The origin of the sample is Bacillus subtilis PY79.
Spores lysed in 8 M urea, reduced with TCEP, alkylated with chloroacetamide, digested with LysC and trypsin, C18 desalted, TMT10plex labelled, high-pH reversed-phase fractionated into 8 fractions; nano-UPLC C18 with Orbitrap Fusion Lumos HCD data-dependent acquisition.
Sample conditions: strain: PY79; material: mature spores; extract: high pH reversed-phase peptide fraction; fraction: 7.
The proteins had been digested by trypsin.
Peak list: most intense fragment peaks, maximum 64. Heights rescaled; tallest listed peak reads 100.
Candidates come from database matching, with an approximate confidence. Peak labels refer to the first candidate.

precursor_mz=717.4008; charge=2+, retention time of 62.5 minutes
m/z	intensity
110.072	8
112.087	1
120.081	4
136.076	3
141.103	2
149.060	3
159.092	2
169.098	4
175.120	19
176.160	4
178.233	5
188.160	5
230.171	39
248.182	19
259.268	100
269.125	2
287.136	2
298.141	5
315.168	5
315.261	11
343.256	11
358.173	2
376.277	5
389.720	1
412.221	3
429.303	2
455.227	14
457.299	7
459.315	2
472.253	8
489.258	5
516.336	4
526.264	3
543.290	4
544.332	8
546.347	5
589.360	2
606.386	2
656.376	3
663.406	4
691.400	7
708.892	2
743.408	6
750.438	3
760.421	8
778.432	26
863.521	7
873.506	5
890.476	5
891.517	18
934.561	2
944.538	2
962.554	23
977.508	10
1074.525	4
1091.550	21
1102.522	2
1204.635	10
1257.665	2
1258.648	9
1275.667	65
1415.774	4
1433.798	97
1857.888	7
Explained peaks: {"y1": 175.120, "y4": 472.253, "y5": 543.290, "y6": 656.376, "y7": 743.408, "y8": 890.476, "y9": 977.508, "y9^2": 489.258, "y10": 1091.550, "b1": 343.256, "b2": 457.299, "b3": 544.332, "b4": 691.400, "b5": 778.432, "b6": 891.517, "b7": 962.554, "y2-NH3": 287.136, "y3-NH3": 358.173, "y4-NH3": 455.227, "y5-NH3": 526.264, "y10-NH3": 1074.525, "b5-H2O": 760.421, "b6-H2O": 873.506, "b7-H2O": 944.538, "a1": 315.261, "a2": 429.303, "a3": 516.336, "a4": 663.406, "a5": 750.438, "a6": 863.521, "a7": 934.561, "p-NH3^2": 708.892, "p": 1433.798, "int(PAE)": 298.141, "imm. R-NH3": 112.087, "imm. F": 120.081, "whole tag": 230.171}
Call: (tmt)-LNSFSLAPAER - 50%; else (tmt)-LNSFSIAPAER - 50%
I/L variants: identical fragment masses.
Precursor neutral mass: 1432.787 Da